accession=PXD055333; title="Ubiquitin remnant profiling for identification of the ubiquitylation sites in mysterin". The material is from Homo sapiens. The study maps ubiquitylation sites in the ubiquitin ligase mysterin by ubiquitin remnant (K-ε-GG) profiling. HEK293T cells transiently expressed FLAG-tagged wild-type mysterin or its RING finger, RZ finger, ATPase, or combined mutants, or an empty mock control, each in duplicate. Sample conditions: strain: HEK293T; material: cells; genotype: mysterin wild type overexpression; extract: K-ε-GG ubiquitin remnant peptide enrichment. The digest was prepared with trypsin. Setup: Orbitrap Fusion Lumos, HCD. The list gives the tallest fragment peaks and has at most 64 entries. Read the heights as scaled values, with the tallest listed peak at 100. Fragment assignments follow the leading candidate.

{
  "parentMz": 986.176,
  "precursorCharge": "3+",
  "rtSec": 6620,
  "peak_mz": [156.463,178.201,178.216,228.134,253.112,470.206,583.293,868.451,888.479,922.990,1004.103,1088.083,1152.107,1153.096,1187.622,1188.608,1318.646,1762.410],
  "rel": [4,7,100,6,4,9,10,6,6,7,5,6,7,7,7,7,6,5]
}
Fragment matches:
470.206  b4
583.293  b5
922.990  y17++
1152.107  y20++
1187.622  y21++
1318.646  y11
Potential peptides:
#1 (-17.03)-QMINLAESK(+114.04)ASLAAILEHSLFSTEQK [possible, 60%]
#2 something else [possible, 40%]